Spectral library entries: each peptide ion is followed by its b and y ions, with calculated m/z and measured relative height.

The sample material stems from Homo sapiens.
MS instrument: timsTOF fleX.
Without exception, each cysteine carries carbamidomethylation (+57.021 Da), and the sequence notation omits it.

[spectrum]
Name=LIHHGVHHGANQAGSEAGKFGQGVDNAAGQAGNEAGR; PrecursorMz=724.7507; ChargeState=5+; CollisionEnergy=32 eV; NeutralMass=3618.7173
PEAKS
232.140:34 y2
432.220:20 y4
465.723:29 y10++
466.254:20 b8++
501.293:22 b4
530.283:41 b10++
546.263:29 y5
558.315:11 b5
587.305:47 b11++
603.284:76 y6
651.334:55 b12++
657.383:34 b6
674.322:100 y7
686.853:52 b13++
715.363:28 b14++
758.879:30 b15++
786.362:21 y17++
794.442:22 b7
802.380:31 y8
823.401:23 b16++
858.919:39 b17++
859.402:61 y9
887.430:26 b18++
930.439:12 y10
931.501:15 b8
951.478:40 b19++
1001.476:34 y11
1117.552:25 b22++
1230.546:25 y13
1386.636:24 y15

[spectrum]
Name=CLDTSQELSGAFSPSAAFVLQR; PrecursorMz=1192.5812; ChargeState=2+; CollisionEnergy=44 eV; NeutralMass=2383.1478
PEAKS
490.197:100 b4
577.229:48 b5
662.398:90 y5
733.436:60 y6
834.330:62 b7
947.414:67 b8
988.557:77 y9
1091.467:77 b10
1222.658:47 y11
1309.573:36 b12
1396.605:15 b13
1437.749:55 y14
1550.833:100 y15

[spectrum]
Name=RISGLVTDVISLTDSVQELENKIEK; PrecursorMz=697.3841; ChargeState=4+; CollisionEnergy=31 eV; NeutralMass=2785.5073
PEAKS
313.703:49 b6++
414.246:46 b4
421.740:66 b8++
471.274:62 b9++
527.330:71 b5
527.816:39 b10++
571.332:42 b11++
626.398:81 b6
631.377:41 y5
658.856:66 y11++
678.398:58 b13++
727.446:68 b7
760.420:45 y6
766.894:17 y13++
823.436:45 y14++
842.473:100 b8
866.952:42 y15++
923.494:52 y16++
941.541:68 b9
973.028:55 y17++
1054.625:37 b10
1130.600:34 y20++
1130.605:28 y9
1141.658:31 b11

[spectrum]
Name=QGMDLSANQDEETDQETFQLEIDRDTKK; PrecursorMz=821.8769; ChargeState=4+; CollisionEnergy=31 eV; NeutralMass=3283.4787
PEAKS
545.239:44 b5
703.308:41 b7
811.923:8 y13++
817.351:18 b8
875.952:39 y14++
933.466:100 y15++
983.989:63 y16++
1048.511:45 y17++
1113.032:32 y18++
1170.546:37 y19++
1189.479:44 b11
1234.575:33 y20++

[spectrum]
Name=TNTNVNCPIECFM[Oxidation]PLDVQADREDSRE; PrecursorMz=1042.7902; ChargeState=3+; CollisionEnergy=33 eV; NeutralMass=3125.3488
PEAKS
431.188:50 b4
530.257:81 b5
644.300:13 b6
765.363:76 y13++
804.331:45 b7
901.383:63 b8
992.430:62 y16++
1014.467:27 b9
1056.952:88 y17++
1143.510:51 b10
1204.555:24 y10
1299.057:100 y21++
1348.591:67 y22++
1456.136:97 y24++

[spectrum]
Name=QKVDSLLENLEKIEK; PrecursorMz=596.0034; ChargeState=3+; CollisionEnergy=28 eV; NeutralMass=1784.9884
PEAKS
356.229:52 b3
389.239:20 y3
457.253:58 b8++
471.256:27 b4
501.777:100 y8++
514.275:63 b9++
517.334:59 y4
558.288:17 b5
558.319:54 y9++
635.338:16 b11++
646.377:25 y5
658.377:37 y11++
671.372:42 b6
715.891:60 y12++
759.461:41 y6
765.425:68 y13++
784.456:35 b7
820.449:46 b14++
873.504:69 y7
913.499:64 b8
1002.547:34 y8
1115.631:37 y9

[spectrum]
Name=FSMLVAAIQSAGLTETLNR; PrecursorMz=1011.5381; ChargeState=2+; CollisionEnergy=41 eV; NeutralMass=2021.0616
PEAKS
289.162:36 y2
366.148:56 b3
402.246:20 y3
479.232:38 b4
503.294:52 y4
578.301:53 b5
632.336:63 y5
649.338:62 b6
720.375:73 b7
733.384:52 y6
833.459:56 b8
846.468:33 y7
903.489:60 y8
961.518:100 b9
974.527:21 y9
1048.550:41 b10
1061.559:72 y10
1119.587:22 b11
1176.608:29 b12
1189.617:39 y11
1289.692:19 b13
1302.701:35 y12
1373.738:24 y13
1390.740:36 b14
1444.775:8 y14
1543.844:8 y15

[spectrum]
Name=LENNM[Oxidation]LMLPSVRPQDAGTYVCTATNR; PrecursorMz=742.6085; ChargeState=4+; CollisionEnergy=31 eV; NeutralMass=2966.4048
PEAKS
461.247:28 y4
562.294:72 y5
722.325:100 y6
821.393:62 y7
941.961:49 b17++
984.457:42 y8
992.485:12 b18++
1072.517:60 b9
1074.017:78 b19++
1123.551:68 b20++

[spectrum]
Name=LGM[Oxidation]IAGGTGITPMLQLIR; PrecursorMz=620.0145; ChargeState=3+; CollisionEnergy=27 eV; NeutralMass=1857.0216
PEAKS
318.148:66 b3
435.765:100 y7++
486.289:86 y8++
559.291:34 b6
642.430:49 y5
714.406:91 y14++
717.360:51 b8
773.470:64 y6
774.381:45 b9
870.523:94 y7
872.976:91 y17++
887.466:32 b10
971.571:55 y8
988.513:22 b11
1216.606:11 b13

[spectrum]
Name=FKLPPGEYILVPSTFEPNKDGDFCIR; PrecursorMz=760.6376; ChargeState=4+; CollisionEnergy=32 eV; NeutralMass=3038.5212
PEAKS
276.171:36 b2
389.255:14 b3
466.747:50 b8++
523.289:66 b9++
579.832:35 b10++
595.302:16 y4
611.288:36 y10++
629.366:39 b11++
640.382:30 b6
675.809:32 y11++
677.892:38 b12++
710.329:41 y5
721.408:23 b13++
767.350:21 y6
769.424:20 b7
799.867:6 y13++
843.383:28 y14++
845.466:12 b15++
882.377:16 y7
891.909:100 y15++
932.488:46 b8
941.444:98 y16++
997.986:77 y17++
1015.535:27 b18++
1045.572:21 b9
1054.528:26 y18++
1136.059:11 y19++
1158.656:28 b10
1221.568:25 y10
1257.724:26 b11